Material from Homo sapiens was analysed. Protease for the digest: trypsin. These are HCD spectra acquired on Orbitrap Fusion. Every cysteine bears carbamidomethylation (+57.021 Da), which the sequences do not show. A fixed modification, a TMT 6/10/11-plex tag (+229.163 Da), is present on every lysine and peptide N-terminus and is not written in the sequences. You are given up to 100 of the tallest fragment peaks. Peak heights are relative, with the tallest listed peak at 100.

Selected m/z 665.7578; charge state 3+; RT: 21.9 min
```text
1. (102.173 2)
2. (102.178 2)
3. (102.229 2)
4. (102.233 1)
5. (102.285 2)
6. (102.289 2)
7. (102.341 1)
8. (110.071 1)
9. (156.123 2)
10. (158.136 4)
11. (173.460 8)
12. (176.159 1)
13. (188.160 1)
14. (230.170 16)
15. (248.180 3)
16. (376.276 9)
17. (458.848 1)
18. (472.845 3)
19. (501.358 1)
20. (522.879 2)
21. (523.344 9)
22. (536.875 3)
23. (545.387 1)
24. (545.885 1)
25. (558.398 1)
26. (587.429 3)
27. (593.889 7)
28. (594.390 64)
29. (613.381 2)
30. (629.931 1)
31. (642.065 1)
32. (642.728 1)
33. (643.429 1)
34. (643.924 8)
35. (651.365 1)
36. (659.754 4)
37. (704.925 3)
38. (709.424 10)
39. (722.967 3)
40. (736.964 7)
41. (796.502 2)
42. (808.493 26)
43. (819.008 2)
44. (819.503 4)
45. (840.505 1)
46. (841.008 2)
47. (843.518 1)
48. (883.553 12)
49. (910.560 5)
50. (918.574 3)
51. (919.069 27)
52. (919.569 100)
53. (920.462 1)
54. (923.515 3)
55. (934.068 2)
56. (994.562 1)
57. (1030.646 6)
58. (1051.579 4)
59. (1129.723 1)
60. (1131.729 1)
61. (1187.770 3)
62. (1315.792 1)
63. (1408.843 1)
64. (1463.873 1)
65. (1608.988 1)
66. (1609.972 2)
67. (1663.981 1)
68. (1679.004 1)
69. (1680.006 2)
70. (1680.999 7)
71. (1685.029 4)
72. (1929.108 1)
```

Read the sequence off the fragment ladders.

The precursor ion at m/z 665.7578 carries charge 3+, so its neutral mass is 1994.252 Da.

For the y series, read from the C-terminus and start from water plus a proton (19.018):
y1 376.276: +357.258 = K(+229.16)
y2 523.344: +147.068 = F
y3 709.424: +186.080 = W
y4 808.493: +99.069 = V
y5 923.515: +115.022 = D
y6 994.562: +71.047 = A
y7 1051.579: +57.017 = G
y8 1408.843: +357.264 = K(+229.16)
Between the last y ion and the whole peptide (MH+): 586.42 = K(+229.16) with the terminal +229.16

b ions read from the N-terminal end; the starting point is a proton (1.007):
b1 587.429: +586.422 = K(+229.16) with the terminal +229.16
b 1187.770: +600.341 = residues not identified by this step

The matching peptide is KKGADVWFK; 1994.249 Da is its calculated mass.

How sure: confident
Peaks accounted for: 230.170 intact tag; 376.276 y1; 472.845 b2++; 501.358 b3++; 523.344 y2; 536.875 b4++; 587.429 b1; 594.390 b5++; 643.924 b6++; 659.754 precursor-H2O+++; 704.925 y8++; 709.424 y3; 736.964 b7++; 808.493 y4; 923.515 y5; 994.562 y6; 1051.579 y7; 1187.770 b5; 1408.843 y8